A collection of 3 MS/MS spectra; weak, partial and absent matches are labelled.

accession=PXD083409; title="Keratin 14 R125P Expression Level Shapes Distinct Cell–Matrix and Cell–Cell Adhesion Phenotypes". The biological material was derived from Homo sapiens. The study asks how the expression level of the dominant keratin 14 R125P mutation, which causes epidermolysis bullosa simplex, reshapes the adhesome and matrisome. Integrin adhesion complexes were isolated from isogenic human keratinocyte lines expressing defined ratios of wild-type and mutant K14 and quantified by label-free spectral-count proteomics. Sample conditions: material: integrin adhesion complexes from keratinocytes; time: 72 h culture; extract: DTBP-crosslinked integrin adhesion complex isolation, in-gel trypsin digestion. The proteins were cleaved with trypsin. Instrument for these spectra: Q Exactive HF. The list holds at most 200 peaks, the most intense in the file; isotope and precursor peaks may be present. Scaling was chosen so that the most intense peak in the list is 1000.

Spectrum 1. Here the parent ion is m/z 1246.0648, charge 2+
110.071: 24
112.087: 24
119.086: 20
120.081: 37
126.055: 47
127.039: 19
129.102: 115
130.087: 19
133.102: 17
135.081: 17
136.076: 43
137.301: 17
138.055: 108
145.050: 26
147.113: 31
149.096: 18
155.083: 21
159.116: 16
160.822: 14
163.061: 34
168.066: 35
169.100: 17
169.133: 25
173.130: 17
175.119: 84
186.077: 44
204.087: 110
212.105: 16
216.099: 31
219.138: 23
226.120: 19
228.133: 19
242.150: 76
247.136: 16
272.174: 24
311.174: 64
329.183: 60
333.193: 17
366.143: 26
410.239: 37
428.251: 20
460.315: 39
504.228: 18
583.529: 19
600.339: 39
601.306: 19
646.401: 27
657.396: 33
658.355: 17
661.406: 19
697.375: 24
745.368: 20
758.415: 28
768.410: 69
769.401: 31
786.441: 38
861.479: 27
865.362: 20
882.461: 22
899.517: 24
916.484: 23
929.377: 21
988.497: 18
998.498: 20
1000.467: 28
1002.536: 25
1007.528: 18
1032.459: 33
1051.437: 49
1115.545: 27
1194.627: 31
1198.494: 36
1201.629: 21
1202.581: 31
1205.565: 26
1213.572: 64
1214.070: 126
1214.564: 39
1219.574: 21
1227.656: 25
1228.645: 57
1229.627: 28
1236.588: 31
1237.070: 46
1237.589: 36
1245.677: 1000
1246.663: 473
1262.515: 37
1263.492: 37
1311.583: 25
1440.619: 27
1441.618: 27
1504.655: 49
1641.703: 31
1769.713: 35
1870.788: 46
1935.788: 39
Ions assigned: 175.12 is y(1); 242.15 is b(2); 329.18 is b(3); 428.25 is b(4); 657.40 is b(6); 786.44 is b(7); 1228.65 is b(11); 865.36 is y(7)-CH4SO; 1198.49 is y(10)-CH4SO; 1440.62 is y(12)-CH4SO; 1870.79 is y(16)-CH4SO; 311.17 is b(3)-H2O; 410.24 is b(4)-H2O; 769.40 is b(7)-NH3; 1213.57 is prec-CH4SO++; 112.09 is immonium R-NH3; 120.08 is immonium F; 1214.07 is prec-CH4SO++ 13C; 1214.56 is prec-CH4SO++ 13C2; 1441.62 is y(12)-CH4SO 13C
Putative IDs:
* IQSVKTEAEELFGETM[Oxidation]EMMDR selected as M+1 (0.35)
* IQSVKTEAEELFGETMEM[Oxidation]MDR selected as M+1 (0.30)
* IQSVKTEAEELFGETMEMM[Oxidation]DR selected as M+1 (0.25)
The site of the modification is ambiguous.

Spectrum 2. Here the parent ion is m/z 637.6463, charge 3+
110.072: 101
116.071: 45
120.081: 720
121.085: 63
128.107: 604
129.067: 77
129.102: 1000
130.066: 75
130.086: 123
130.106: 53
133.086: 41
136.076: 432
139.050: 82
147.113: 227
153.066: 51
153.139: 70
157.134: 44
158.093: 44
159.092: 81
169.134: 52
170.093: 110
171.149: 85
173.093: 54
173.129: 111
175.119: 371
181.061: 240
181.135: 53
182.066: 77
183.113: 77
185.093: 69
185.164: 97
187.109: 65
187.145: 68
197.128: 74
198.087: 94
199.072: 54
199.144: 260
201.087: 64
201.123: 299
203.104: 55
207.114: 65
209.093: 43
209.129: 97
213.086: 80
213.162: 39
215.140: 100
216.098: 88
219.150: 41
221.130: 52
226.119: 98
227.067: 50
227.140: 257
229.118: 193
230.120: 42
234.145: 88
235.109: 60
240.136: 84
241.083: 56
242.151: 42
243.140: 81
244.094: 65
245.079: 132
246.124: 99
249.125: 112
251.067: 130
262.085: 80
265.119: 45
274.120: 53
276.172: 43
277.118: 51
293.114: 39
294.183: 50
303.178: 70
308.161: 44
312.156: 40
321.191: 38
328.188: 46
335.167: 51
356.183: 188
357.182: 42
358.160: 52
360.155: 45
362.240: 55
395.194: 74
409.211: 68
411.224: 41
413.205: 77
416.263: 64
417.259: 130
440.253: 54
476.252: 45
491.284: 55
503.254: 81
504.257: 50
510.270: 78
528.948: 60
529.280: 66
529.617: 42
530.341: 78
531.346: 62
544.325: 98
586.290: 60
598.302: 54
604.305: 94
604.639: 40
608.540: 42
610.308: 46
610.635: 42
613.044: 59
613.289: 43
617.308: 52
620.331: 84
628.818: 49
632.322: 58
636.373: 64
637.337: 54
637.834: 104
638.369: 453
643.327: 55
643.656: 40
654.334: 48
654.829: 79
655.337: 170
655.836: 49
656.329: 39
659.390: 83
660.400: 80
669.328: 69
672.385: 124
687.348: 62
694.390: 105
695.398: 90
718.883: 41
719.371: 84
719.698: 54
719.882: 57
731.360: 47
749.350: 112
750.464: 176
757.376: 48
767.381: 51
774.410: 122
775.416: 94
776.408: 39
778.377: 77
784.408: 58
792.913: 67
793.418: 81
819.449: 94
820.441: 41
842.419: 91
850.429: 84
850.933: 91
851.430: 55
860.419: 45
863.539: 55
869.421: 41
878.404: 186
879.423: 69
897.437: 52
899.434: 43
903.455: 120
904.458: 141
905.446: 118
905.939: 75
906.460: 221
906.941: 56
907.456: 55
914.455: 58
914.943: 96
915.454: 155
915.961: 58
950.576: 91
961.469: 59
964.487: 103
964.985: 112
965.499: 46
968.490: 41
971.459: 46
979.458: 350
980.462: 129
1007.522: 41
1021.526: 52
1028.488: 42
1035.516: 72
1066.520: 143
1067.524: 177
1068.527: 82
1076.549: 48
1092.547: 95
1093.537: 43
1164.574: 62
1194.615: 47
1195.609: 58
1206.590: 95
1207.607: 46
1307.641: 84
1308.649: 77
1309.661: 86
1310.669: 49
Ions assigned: 147.11 is y(1); 234.15 is y(2); 362.24 is y(3); 491.28 is y(4); 620.33 is y(5); 878.40 is y(7); 979.46 is y(8); 1092.55 is y(9); 1206.59 is y(10); 1307.64 is y(11); 654.33 is y(11)++; 778.38 is y(13)++; 227.14 is b(2); 356.18 is b(3); 503.25 is b(4); 604.31 is b(5); 129.10 is y(1)-H2O; 130.09 is y(1)-NH3; 731.36 is y(6)-H2O; 860.42 is y(7)-H2O; 961.47 is y(8)-H2O; 869.42 is y(15)-H2O++; 209.13 is b(2)-H2O; 586.29 is b(5)-H2O; 687.35 is b(6)-H2O; 914.46 is b(8)-H2O; 915.45 is b(8)-NH3; 128.11 is a(1); 199.14 is a(2); 328.19 is a(3); 120.08 is immonium F; 121.09 is immonium F 13C; 130.11 is y(1)-H2O 13C; 504.26 is b(4) 13C; 980.46 is y(8) 13C; 1308.65 is y(11) 13C; 1309.66 is y(11) 13C2; 1310.67 is y(11) 13C3
Putative IDs:
* [Acetyl]-IAEFTTNLTEEEEKSK (0.85)
* something unlisted (0.15)

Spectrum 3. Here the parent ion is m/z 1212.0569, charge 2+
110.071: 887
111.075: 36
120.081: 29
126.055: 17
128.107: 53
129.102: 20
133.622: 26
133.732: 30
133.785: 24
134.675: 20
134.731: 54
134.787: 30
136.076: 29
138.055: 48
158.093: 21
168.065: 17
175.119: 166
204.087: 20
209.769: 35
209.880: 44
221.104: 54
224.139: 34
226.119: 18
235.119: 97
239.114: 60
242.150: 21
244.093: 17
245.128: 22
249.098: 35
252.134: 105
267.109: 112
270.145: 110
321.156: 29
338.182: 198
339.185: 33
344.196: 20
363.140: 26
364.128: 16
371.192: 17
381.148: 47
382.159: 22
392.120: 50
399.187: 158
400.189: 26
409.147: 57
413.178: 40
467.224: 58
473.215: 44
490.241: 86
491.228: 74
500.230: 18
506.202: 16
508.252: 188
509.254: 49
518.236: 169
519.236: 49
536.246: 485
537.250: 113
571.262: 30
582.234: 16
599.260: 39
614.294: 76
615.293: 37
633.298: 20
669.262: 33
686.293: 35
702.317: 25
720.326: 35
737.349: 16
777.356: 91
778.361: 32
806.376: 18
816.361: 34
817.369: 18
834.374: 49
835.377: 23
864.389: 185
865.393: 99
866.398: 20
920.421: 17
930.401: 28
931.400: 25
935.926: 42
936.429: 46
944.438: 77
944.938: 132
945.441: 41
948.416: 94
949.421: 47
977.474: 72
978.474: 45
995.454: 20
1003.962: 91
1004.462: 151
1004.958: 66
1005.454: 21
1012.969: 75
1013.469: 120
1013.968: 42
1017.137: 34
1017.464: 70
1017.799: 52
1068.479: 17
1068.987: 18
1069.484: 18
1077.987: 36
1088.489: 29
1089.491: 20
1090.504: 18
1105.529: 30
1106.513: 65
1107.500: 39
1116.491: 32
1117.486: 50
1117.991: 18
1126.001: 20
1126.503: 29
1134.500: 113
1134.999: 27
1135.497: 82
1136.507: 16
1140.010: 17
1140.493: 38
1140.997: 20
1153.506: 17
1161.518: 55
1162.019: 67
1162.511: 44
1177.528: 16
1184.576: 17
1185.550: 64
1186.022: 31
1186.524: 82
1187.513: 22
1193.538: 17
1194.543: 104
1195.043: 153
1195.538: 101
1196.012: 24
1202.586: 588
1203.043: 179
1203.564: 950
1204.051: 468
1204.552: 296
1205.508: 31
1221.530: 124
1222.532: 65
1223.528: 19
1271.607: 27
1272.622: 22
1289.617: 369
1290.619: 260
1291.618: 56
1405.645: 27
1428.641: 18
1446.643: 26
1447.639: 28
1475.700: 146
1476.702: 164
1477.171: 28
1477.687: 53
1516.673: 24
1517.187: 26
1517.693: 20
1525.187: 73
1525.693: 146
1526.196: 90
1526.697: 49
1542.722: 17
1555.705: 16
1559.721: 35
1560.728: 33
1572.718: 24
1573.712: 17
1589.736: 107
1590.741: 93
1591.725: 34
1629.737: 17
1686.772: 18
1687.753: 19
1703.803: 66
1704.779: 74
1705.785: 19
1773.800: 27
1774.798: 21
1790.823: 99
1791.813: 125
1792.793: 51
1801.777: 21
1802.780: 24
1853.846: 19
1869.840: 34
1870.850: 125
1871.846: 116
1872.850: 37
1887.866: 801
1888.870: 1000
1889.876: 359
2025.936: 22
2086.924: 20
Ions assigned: 175.12 is y(1); 338.18 is y(2); 467.22 is y(3); 614.29 is y(4); 777.36 is y(5); 864.39 is y(6); 977.47 is y(7); 1105.53 is y(8); 1202.59 is y(9); 1289.62 is y(10); 1475.70 is y(11); 1589.74 is y(12); 1790.82 is y(14); 1887.87 is y(15); 944.44 is y(15)++; 1012.97 is y(16)++; 270.15 is b(2); 399.19 is b(3); 536.25 is b(4); 633.30 is b(5); 720.33 is b(6); 834.37 is b(7); 948.42 is b(8); 1134.50 is b(9); 1221.53 is b(10); 1446.64 is b(12); 1559.72 is b(13); 158.09 is y(1)-NH3; 321.16 is y(2)-NH3; 1184.58 is y(9)-H2O; 1185.55 is y(9)-NH3; 1271.61 is y(10)-H2O; 1572.72 is y(12)-NH3; 1773.80 is y(14)-NH3; 1869.84 is y(15)-H2O; 1870.85 is y(15)-NH3; 935.93 is y(15)-NH3++; 1003.96 is y(16)-H2O++; 1004.46 is y(16)-NH3++; 1068.48 is y(17)-H2O++; 1126.00 is y(18)-NH3++; 252.13 is b(2)-H2O; 382.16 is b(3)-NH3; 518.24 is b(4)-H2O; 702.32 is b(6)-H2O; 816.36 is b(7)-H2O; 930.40 is b(8)-H2O; 1116.49 is b(9)-H2O; 1428.64 is b(12)-H2O; 1629.74 is b(14)-NH3; 1791.81 is b(15)-H2O; 1792.79 is b(15)-NH3; 128.11 is a(1); 242.15 is a(2); 371.19 is a(3); 508.25 is a(4); 806.38 is a(7); 920.42 is a(8); 1193.54 is a(10); 1203.04 is prec-H2O++; 226.12 is int(PQ); 235.12 is int(HP); 239.11 is int(EH-CO); 244.09 is int(NE); 249.10 is int(EH-H2O); 267.11 is int(EH); 413.18 is int(PSNN); 599.26 is int(PSNNW); 686.29 is int(PSNNWS); 110.07 is immonium H; 120.08 is immonium F; 136.08 is immonium Y; 111.08 is immonium H 13C; 339.19 is y(2) 13C; 400.19 is b(3) 13C; 509.25 is a(4) 13C; 519.24 is b(4)-H2O 13C; 537.25 is b(4) 13C; 615.29 is y(4) 13C; 778.36 is y(5) 13C; 817.37 is b(7)-H2O 13C; 835.38 is b(7) 13C; 865.39 is y(6) 13C; 866.40 is y(6) 13C2; 931.40 is b(8)-H2O 13C; 936.43 is y(15)-NH3++ 13C; 944.94 is y(15)++ 13C; 945.44 is y(15)++ 13C2; 949.42 is b(8) 13C; 978.47 is y(7) 13C; 1004.96 is y(16)-NH3++ 13C; 1005.45 is y(16)-NH3++ 13C2; 1013.47 is y(16)++ 13C; 1013.97 is y(16)++ 13C2; 1068.99 is y(17)-H2O++ 13C; 1069.48 is y(17)-H2O++ 13C2; 1126.50 is y(18)-NH3++ 13C; 1135.50 is b(9) 13C; 1136.51 is b(9) 13C2; 1222.53 is b(10) 13C; 1223.53 is b(10) 13C2; 1290.62 is y(10) 13C; 1291.62 is y(10) 13C2; 1447.64 is b(12) 13C; 1476.70 is y(11) 13C; 1560.73 is b(13) 13C; 1573.71 is y(12)-NH3 13C; 1590.74 is y(12) 13C; 1774.80 is y(14)-NH3 13C; 1871.85 is y(15)-NH3 13C; 1872.85 is y(15)-NH3 13C2; 1888.87 is y(15) 13C; 1889.88 is y(15) 13C2
Putative IDs:
* [Acetyl]-LNEHPSNNWSPQLSYFEYR (0.85)
* something unlisted (0.15)